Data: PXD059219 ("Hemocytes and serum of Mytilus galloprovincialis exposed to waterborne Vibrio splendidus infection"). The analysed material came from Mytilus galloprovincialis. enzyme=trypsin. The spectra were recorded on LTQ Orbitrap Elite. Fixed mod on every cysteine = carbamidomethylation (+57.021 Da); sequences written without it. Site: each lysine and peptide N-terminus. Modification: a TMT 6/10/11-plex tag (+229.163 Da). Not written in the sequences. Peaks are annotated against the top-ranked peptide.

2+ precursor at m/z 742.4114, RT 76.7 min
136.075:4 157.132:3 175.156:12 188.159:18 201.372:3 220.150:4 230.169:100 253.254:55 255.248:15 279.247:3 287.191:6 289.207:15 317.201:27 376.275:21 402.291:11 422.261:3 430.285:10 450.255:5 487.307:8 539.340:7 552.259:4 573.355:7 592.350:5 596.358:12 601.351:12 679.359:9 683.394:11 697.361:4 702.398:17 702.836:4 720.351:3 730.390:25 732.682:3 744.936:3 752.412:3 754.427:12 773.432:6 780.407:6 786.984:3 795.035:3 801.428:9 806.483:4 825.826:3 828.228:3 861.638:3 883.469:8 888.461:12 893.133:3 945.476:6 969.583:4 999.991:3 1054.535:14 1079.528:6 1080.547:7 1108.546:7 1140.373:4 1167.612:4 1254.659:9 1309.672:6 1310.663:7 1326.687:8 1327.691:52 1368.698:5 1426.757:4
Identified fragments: 136.075 -> Imm-Y; 230.169 -> whole tag; 289.207 -> a1; 317.201 -> b1; 376.275 -> y1; 402.291 -> a2; 430.285 -> b2; 487.307 -> b3; 539.340 -> y2; 573.355 -> a4; 596.358 -> y3; 601.351 -> b4; 683.394 -> y4; 702.398 -> a5; 730.390 -> b5; 754.427 -> y5; 773.432 -> a6; 801.428 -> b6; 883.469 -> y6; 888.461 -> b7; 945.476 -> b8; 1054.535 -> y8; 1080.547 -> a9; 1108.546 -> b9; 1167.612 -> y9
Best match: SLGNEASGYK
Probability correct: 99%
PTMs: only the fixed ones | Chemical formula: C59[13C]8H108N14[15N]2O21 | Calculated monoisotopic mass: 1482.8084 Da | Precursor error: -0.1 ppm | Bonds covered: 9 of 9 | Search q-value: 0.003 | Peptide ends: one end was not made by the enzyme